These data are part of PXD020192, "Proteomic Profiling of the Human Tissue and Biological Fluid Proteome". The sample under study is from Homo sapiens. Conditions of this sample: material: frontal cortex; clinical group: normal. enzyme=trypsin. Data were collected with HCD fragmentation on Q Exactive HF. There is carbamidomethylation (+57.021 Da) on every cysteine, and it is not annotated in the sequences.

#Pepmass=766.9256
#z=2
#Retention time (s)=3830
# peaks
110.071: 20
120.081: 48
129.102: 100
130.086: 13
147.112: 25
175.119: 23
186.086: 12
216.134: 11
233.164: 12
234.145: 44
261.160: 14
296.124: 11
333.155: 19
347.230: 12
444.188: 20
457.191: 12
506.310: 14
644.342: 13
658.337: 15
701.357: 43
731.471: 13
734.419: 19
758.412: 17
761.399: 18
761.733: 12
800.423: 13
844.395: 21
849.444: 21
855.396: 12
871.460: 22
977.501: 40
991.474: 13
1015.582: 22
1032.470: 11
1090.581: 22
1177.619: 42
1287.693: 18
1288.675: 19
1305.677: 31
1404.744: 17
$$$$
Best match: KVQSLQDEVAFLR (confidence 0.99)
Molecular formula: C68H113N19O21 | Calculated monoisotopic mass: 1531.8358 Da | Precursor error: +0.5 ppm | Cleavages seen: 9 of 12 | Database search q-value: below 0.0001 | Protein's organism: Homo sapiens | Measured neutral mass: 1531.837 Da
Peak identities:
mz,ion
175.119,y1
506.310,y4
734.419,y6
849.444,y7
977.501,y8
1090.581,y9
1177.619,y10
1305.677,y11
1404.744,y12
644.342,y11-H2O++
758.412,precursor-NH3++
120.081,immonium F